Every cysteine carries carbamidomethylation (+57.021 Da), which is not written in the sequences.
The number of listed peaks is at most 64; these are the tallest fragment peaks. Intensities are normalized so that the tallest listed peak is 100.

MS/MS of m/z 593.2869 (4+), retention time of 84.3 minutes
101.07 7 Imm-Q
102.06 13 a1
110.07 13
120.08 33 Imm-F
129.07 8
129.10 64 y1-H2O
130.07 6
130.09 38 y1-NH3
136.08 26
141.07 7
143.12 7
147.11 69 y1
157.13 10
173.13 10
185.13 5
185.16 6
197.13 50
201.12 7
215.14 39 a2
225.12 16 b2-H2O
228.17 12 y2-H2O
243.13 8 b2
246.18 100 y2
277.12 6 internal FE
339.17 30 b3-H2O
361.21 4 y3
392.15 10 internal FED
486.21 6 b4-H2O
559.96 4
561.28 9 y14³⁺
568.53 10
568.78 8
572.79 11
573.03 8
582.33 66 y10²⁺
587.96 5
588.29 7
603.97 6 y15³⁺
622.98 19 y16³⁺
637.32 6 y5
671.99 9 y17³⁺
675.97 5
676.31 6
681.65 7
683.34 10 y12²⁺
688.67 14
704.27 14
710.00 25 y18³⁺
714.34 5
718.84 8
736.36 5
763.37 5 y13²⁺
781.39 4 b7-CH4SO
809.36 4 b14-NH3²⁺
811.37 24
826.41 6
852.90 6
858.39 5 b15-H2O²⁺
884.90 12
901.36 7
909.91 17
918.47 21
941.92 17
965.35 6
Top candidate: ELNM(ox)GQRCSDTRGIVFEDVK, probability 99%
Modified residues: oxidation on M4 | Elemental formula: C97H160N30O35S2 | Theoretical neutral mass: 2369.1104 Da | Matched intensity: 62% | Taxon: Homo sapiens | Measured neutral mass: 2369.118 Da

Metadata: The analysed material came from Homo sapiens. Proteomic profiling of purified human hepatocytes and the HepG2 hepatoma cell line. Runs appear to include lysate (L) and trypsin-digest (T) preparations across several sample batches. Experimental condition: method: Q Exactive, LC-MS/MS. Digestion enzyme: trypsin. Method used for fragmentation: HCD.